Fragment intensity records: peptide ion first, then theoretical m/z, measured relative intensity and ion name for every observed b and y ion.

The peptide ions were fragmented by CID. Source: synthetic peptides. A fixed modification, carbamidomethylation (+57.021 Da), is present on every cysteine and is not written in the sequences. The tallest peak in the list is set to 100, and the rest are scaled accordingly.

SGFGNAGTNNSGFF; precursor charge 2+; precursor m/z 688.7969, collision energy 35
mz 292.129 intens 12 (b(3))
mz 313.155 intens 33 (y(2))
mz 349.151 intens 4 (b(4))
mz 370.176 intens 10 (y(3))
mz 457.208 intens 29 (y(4))
mz 463.194 intens 37 (b(5))
mz 534.231 intens 49 (b(6))
mz 571.251 intens 29 (y(5))
mz 591.252 intens 10 (b(7))
mz 692.300 intens 2 (b(8))
mz 786.342 intens 20 (y(7))
mz 806.343 intens 27 (b(9))
mz 843.363 intens 88 (y(8))
mz 914.400 intens 84 (y(9))
mz 920.386 intens 35 (b(10))
mz 1007.418 intens 33 (b(11))
mz 1028.443 intens 10 (y(10))
mz 1064.439 intens 100 (b(12))
mz 1085.465 intens 18 (y(11))
mz 1211.508 intens 90 (b(13))

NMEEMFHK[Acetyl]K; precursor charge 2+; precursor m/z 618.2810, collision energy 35
mz 246.091 intens 20 (b(2))
mz 301.176 intens 1 (y(4) 2+)
mz 317.218 intens 33 (y(2))
mz 366.697 intens 1 (y(5) 2+)
mz 375.133 intens 22 (b(3))
mz 431.218 intens 4 (y(6) 2+)
mz 454.277 intens 36 (y(3))
mz 495.739 intens 26 (y(7) 2+)
mz 504.176 intens 17 (b(4))
mz 545.228 intens 4 (b(8) 2+)
mz 561.260 intens 50 (y(8) 2+)
mz 601.346 intens 72 (y(4))
mz 635.216 intens 6 (b(5))
mz 732.386 intens 47 (y(5))
mz 782.285 intens 6 (b(6))
mz 861.429 intens 69 (y(6))
mz 919.344 intens 23 (b(7))
mz 990.471 intens 100 (y(7))
mz 1089.449 intens 23 (b(8))
mz 1121.512 intens 1 (y(8))

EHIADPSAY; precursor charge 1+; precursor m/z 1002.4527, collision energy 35
mz 380.193 intens 25 (b(3))
mz 437.203 intens 35 (y(4))
mz 451.230 intens 8 (b(4))
mz 552.230 intens 12 (y(5))
mz 566.257 intens 100 (b(5))
mz 623.267 intens 7 (y(6))
mz 663.310 intens 4 (b(6))
mz 736.351 intens 18 (y(7))
mz 750.342 intens 10 (b(7))
mz 821.379 intens 92 (b(8))
mz 873.410 intens 4 (y(8))

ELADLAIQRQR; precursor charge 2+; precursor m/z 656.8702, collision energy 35
mz 303.178 intens 2 (y(2))
mz 350.714 intens 1 (y(5) 2+)
mz 386.233 intens 1 (y(6) 2+)
mz 429.198 intens 1 (b(4))
mz 442.775 intens 100 (y(7) 2+)
mz 500.288 intens 5 (y(8) 2+)
mz 535.807 intens 2 (y(9) 2+)
mz 542.282 intens 1 (b(5))
mz 569.814 intens 9 (b(10) 2+)
mz 587.337 intens 1 (y(4))
mz 592.349 intens 19 (y(10) 2+)
mz 613.319 intens 2 (b(6))
mz 700.421 intens 1 (y(5))
mz 771.458 intens 1 (y(6))
mz 1010.563 intens 2 (b(9))
mz 1138.621 intens 3 (b(10))

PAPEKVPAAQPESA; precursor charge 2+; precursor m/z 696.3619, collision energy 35
mz 395.193 intens 4 (b(4))
mz 403.182 intens 55 (y(4))
mz 495.274 intens 2 (b(10) 2+)
mz 499.269 intens 2 (y(10) 2+)
mz 523.287 intens 7 (b(5))
mz 531.241 intens 5 (y(5))
mz 543.801 intens 1 (b(11) 2+)
mz 602.278 intens 3 (y(6))
mz 608.322 intens 21 (b(12) 2+)
mz 612.317 intens 22 (y(12) 2+)
mz 622.356 intens 5 (b(6))
mz 647.836 intens 2 (y(13) 2+)
mz 651.838 intens 30 (b(13) 2+)
mz 673.315 intens 3 (y(7))
mz 770.368 intens 3 (y(8))
mz 790.446 intens 1 (b(8))
mz 861.483 intens 6 (b(9))
mz 989.541 intens 100 (b(10))
mz 1215.637 intens 1 (b(12))
mz 1223.627 intens 6 (y(12))

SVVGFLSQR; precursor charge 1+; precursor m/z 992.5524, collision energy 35
mz 286.176 intens 11 (b(3))
mz 303.178 intens 12 (y(2))
mz 343.198 intens 10 (b(4))
mz 390.210 intens 23 (y(3))
mz 490.266 intens 29 (b(5))
mz 503.294 intens 30 (y(4))
mz 603.350 intens 22 (b(6))
mz 650.362 intens 34 (y(5))
mz 690.382 intens 100 (b(7))
mz 707.383 intens 45 (y(6))
mz 806.452 intens 31 (y(7))
mz 818.441 intens 9 (b(8))
mz 905.520 intens 11 (y(8))

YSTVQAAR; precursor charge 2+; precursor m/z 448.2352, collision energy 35
mz 175.119 intens 8 (y(1))
mz 223.130 intens 30 (y(4) 2+)
mz 246.156 intens 12 (y(2))
mz 251.103 intens 42 (b(2))
mz 272.664 intens 4 (y(5) 2+)
mz 317.193 intens 24 (y(3))
mz 323.188 intens 13 (y(6) 2+)
mz 352.150 intens 4 (b(3))
mz 366.704 intens 3 (y(7) 2+)
mz 544.320 intens 33 (y(5))
mz 579.277 intens 8 (b(5))
mz 645.368 intens 100 (y(6))
mz 650.314 intens 3 (b(6))
mz 721.352 intens 4 (b(7))
mz 732.400 intens 13 (y(7))

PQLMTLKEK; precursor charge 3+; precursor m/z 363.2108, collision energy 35
mz 147.113 intens 33 (y(1))
mz 202.629 intens 5 (y(3) 2+)
mz 226.119 intens 59 (b(2))
mz 259.171 intens 12 (y(4) 2+)
mz 276.155 intens 14 (y(2))
mz 309.695 intens 12 (y(5) 2+)
mz 339.203 intens 78 (b(3))
mz 375.215 intens 9 (y(6) 2+)
mz 404.250 intens 34 (y(3))
mz 406.739 intens 7 (b(7) 2+)
mz 431.757 intens 53 (y(7) 2+)
mz 470.243 intens 31 (b(4))
mz 471.260 intens 100 (b(8) 2+)
mz 495.786 intens 57 (y(8) 2+)
mz 517.334 intens 26 (y(4))
mz 571.291 intens 59 (b(5))
mz 618.382 intens 28 (y(5))
mz 684.375 intens 12 (b(6))
mz 749.423 intens 5 (y(6))
mz 812.470 intens 3 (b(7))

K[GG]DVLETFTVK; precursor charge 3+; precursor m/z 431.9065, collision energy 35
mz 147.113 intens 5 (y(1))
mz 229.124 intens 4 (b(3) 2+)
mz 246.181 intens 5 (y(2))
mz 247.652 intens 3 (y(4) 2+)
mz 285.666 intens 27 (b(4) 2+)
mz 298.176 intens 16 (y(5) 2+)
mz 347.229 intens 14 (y(3))
mz 350.187 intens 36 (b(5) 2+)
mz 358.172 intens 23 (b(2))
mz 362.697 intens 13 (y(6) 2+)
mz 400.711 intens 18 (b(6) 2+)
mz 419.239 intens 14 (y(7) 2+)
mz 457.241 intens 100 (b(3))
mz 468.774 intens 2 (y(8) 2+)
mz 474.245 intens 5 (b(7) 2+)
mz 494.297 intens 17 (y(4))
mz 524.769 intens 5 (b(8) 2+)
mz 526.287 intens 2 (y(9) 2+)
mz 570.325 intens 24 (b(4))
mz 574.303 intens 6 (b(9) 2+)
mz 595.345 intens 36 (y(5))
mz 699.367 intens 10 (b(5))
mz 724.388 intens 32 (y(6))
mz 800.415 intens 1 (b(6))
mz 837.472 intens 3 (y(7))

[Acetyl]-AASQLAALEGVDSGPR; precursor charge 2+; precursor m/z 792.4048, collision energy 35
mz 272.172 intens 7 (y(2))
mz 329.193 intens 29 (y(3))
mz 400.183 intens 9 (b(4))
mz 416.225 intens 22 (y(4))
mz 513.267 intens 44 (b(5))
mz 531.252 intens 55 (y(5))
mz 584.304 intens 35 (b(6))
mz 630.321 intens 21 (y(6))
mz 655.341 intens 65 (b(7))
mz 687.342 intens 100 (y(7))
mz 700.362 intens 4 (y(14) 2+)
mz 735.881 intens 3 (y(15) 2+)
mz 768.425 intens 71 (b(8))
mz 816.385 intens 50 (y(8))
mz 897.468 intens 43 (b(9))
mz 929.469 intens 30 (y(9))
mz 954.489 intens 21 (b(10))
mz 1000.506 intens 24 (y(10))
mz 1053.557 intens 59 (b(11))
mz 1071.543 intens 15 (y(11))
mz 1168.584 intens 6 (b(12))
mz 1184.627 intens 4 (y(12))
mz 1255.616 intens 37 (b(13))
mz 1312.686 intens 4 (y(13))
mz 1409.691 intens 2 (b(15))

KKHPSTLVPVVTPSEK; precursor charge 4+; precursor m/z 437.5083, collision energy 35
mz 147.113 intens 1 (y(1))
mz 230.624 intens 9 (y(4) 2+)
mz 281.148 intens 24 (y(5) 2+)
mz 289.674 intens 2 (b(5) 2+)
mz 297.852 intens 1 (b(8) 3+)
mz 330.203 intens 29 (b(9) 3+)
mz 330.682 intens 37 (y(6) 2+)
mz 363.187 intens 18 (y(3))
mz 380.216 intens 2 (y(7) 2+)
mz 394.256 intens 5 (b(3))
mz 396.740 intens 45 (b(7) 2+)
mz 428.742 intens 87 (y(8) 2+)
mz 429.931 intens 33 (b(12) 3+)
mz 446.274 intens 99 (b(8) 2+)
mz 460.240 intens 49 (y(4))
mz 462.282 intens 2 (b(13) 3+)
mz 494.801 intens 29 (b(9) 2+)
mz 534.307 intens 2 (b(15) 3+)
mz 534.819 intens 2 (y(10) 2+)
mz 544.335 intens 100 (b(10) 2+)
mz 561.288 intens 49 (y(5))
mz 585.342 intens 17 (y(11) 2+)
mz 593.869 intens 51 (b(11) 2+)
mz 644.393 intens 7 (b(12) 2+)
mz 660.356 intens 45 (y(6))
mz 759.425 intens 2 (y(7))

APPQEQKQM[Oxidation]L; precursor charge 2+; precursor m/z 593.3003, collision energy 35
mz 169.097 intens 1 (b(2))
mz 266.150 intens 1 (b(3))
mz 279.137 intens 5 (y(2))
mz 390.206 intens 3 (b(7) 2+)
mz 394.208 intens 7 (b(4))
mz 407.196 intens 3 (y(3))
mz 454.235 intens 2 (b(8) 2+)
mz 460.729 intens 2 (y(7) 2+)
mz 509.255 intens 100 (y(8) 2+)
mz 523.251 intens 13 (b(5))
mz 527.753 intens 26 (b(9) 2+)
mz 535.291 intens 14 (y(4))
mz 557.782 intens 88 (y(9) 2+)
mz 651.310 intens 12 (b(6))
mz 663.349 intens 11 (y(5))
mz 779.405 intens 9 (b(7))
mz 792.392 intens 11 (y(6))
mz 907.463 intens 9 (b(8))
mz 920.451 intens 4 (y(7))
mz 1017.503 intens 71 (y(8))

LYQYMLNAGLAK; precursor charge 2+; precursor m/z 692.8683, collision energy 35
mz 218.150 intens 4 (y(2))
mz 277.155 intens 13 (b(2))
mz 331.234 intens 6 (y(3))
mz 388.255 intens 15 (y(4))
mz 405.213 intens 26 (b(3))
mz 409.234 intens 2 (y(8) 2+)
mz 459.293 intens 18 (y(5))
mz 490.765 intens 3 (y(9) 2+)
mz 554.795 intens 51 (y(10) 2+)
mz 568.277 intens 16 (b(4))
mz 573.336 intens 59 (y(6))
mz 636.326 intens 16 (y(11) 2+)
mz 686.420 intens 41 (y(7))
mz 699.317 intens 6 (b(5))
mz 812.401 intens 28 (b(6))
mz 817.460 intens 56 (y(8))
mz 926.444 intens 6 (b(7))
mz 980.523 intens 100 (y(9))
mz 997.481 intens 8 (b(8))
mz 1054.503 intens 5 (b(9))
mz 1108.582 intens 44 (y(10))
mz 1167.587 intens 11 (b(10))
mz 1238.624 intens 9 (b(11))
mz 1271.645 intens 1 (y(11))